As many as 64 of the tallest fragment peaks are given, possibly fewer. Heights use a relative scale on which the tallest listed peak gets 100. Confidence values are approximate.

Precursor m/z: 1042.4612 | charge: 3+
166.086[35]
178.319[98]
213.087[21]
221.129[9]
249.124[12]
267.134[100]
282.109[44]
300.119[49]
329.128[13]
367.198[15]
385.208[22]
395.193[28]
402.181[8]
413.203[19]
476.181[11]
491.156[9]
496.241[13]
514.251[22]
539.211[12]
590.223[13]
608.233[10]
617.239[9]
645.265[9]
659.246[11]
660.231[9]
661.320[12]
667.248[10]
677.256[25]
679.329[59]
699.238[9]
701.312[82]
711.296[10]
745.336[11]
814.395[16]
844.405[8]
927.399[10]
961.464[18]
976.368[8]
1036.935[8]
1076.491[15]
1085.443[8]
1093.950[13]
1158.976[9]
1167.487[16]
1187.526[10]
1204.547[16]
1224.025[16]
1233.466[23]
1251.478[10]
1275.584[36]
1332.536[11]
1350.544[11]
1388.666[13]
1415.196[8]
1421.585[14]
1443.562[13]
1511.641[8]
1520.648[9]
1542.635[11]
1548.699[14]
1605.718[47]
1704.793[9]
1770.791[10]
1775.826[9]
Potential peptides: not identified

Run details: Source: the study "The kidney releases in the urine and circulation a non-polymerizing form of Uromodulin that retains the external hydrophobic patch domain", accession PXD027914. organism=Homo sapiens. Conditions of this sample: method: Orbitrap Fusion Lumos, chymotrypsin digest, EThcD. Digestion: chymotrypsin. Fragmented by HCD.